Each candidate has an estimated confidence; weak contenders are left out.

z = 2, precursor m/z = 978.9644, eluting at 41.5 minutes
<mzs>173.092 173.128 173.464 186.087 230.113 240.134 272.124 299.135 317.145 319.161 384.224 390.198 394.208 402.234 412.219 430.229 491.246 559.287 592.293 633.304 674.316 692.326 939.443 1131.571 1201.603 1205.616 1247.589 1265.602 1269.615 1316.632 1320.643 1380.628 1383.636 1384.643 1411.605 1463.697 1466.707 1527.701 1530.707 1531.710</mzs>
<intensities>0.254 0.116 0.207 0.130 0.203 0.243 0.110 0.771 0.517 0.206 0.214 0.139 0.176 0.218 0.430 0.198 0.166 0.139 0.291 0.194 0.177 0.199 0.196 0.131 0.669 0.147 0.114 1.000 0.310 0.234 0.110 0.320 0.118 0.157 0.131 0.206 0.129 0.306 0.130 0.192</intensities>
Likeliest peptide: TAGSIFDPTQTM[Oxidation]VTTAGDK (99%)
Modifications: oxidation on M12 | Elemental formula: C82H133N21O32S | Theoretical neutral mass: 1955.9146 Da | Order not fixed by the main ion series: T1-A2, P8-Q10, T11-V13, G17-K19
What each peak is: 1265.602: y12, 299.135: b4-H2O, 1201.603: y12-CH4SO, 317.145: b4, 412.219: b5-H2O, 1380.628: y13, 1527.701: y14, 592.293: y6, 173.092: b2, 1316.632: y13-CH4SO, 402.234: a5, 319.161: y3, 1463.697: y14-CH4SO, 230.113: b3, 692.326: b7, 430.229: b5, 939.443: y9, 633.304: y12(2+), 674.316: b7-H2O, 491.246: y5, 390.198: y4, 559.287: b6-H2O, 1247.589: y12-H2O

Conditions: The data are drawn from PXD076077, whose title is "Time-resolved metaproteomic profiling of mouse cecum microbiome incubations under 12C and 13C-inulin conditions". The protease here was trypsin. Mass spectrometer Orbitrap Fusion, fragmentation HCD.